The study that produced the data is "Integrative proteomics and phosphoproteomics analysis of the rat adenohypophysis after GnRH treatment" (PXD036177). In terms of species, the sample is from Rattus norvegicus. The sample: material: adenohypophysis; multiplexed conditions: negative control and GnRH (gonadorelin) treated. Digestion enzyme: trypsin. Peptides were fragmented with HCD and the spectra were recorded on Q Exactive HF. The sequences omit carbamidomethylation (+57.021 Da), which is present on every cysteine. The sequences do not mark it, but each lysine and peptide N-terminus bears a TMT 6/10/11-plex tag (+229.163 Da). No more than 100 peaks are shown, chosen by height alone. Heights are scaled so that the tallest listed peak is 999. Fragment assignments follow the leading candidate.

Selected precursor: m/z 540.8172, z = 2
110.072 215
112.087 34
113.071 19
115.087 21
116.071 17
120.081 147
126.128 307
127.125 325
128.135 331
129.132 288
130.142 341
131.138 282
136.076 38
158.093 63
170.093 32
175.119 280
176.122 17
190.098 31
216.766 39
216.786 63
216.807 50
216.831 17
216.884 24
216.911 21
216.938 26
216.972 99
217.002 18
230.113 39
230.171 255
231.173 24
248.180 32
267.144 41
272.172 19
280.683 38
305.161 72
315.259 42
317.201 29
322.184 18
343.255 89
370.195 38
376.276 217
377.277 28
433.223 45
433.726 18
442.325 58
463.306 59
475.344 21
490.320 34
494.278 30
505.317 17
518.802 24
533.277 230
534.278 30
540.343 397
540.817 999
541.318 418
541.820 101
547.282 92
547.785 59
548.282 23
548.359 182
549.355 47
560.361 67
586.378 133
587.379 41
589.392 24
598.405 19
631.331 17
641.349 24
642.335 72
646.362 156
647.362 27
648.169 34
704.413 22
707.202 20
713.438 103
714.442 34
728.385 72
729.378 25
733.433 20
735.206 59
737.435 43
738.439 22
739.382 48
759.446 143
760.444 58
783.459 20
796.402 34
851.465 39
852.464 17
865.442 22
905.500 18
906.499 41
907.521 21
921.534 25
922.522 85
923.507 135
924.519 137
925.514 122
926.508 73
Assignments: y_1 +R = 175.119, y_2 +F = 322.184, y_4 +LL = 548.359, b_1 +S = 317.201, b_3 +TD = 533.277, b_4 +L = 646.362, b_5 +L = 759.446, b_6 +F = 906.499, y_1-NH3 = 158.093, y_2-NH3 = 305.161, parent 2+ = 540.817, immonium R-NH3 = 112.087, immonium F = 120.081, tag ion = 230.171, tag reporter = 126.128, tag reporter = 127.125, tag reporter = 128.135, tag reporter = 129.132, tag reporter = 130.142, tag reporter = 131.138, y_1 M+1 = 176.122, tag ion M+1 = 231.173, b_3 M+1 = 534.278, parent 2+ M+1 = 541.318, parent 2+ M+2 = 541.820, b_4 M+1 = 647.362, b_5 M+1 = 760.444
First choice: STDLLFR - 99%
Molecular formula: C46[13C]4H82N11[15N]O14 | Mass error: +1.9 ppm | Intensity explained: 57% | From protein: Histone H3-like centromeric protein A (Cenpa, A6HAC7) | Position in protein: 76-82 | Organism: Rattus norvegicus | Precursor neutral mass: 1079.620 Da